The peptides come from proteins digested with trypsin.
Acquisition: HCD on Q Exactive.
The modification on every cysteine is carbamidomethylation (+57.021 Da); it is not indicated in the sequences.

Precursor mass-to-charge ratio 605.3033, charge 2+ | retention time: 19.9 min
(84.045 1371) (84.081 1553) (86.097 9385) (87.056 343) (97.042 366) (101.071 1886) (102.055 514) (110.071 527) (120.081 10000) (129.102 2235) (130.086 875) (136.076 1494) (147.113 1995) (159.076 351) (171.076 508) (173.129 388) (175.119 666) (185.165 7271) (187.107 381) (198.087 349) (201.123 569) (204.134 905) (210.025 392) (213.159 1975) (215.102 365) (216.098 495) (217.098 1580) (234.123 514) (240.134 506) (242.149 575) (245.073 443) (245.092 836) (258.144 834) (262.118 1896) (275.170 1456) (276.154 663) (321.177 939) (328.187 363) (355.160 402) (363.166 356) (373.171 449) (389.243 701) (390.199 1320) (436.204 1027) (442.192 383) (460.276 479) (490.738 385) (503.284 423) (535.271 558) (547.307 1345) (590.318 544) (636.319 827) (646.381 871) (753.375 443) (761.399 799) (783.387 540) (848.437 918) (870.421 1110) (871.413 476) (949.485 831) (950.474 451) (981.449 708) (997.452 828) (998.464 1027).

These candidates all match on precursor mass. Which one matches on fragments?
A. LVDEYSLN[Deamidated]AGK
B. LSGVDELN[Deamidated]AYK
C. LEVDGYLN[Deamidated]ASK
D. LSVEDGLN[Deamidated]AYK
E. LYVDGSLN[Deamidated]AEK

Answer: A

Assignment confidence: probable
Peaks accounted for: 86.097: imm(L/I), 185.165: a2+, 129.102: y1-H2O+, 147.113: y1+, 213.159: b2+, 84.081: imm(K-NH3), 136.076: imm(Y), 275.170: y3+, 84.045: imm(E-H2O), 390.199: y4+, 204.134: y2+, 130.086: y1-NH3+, 258.144: y3-NH3+, 997.452: y9+, 201.123: int. SL, 590.318: y6+, 102.055: imm(E), 373.171: y4-NH3+, 753.375: y7+, 503.284: y5+, 173.129: int. SL-CO, 187.107: y2-NH3+, 215.102: int. VD, 328.187: b3+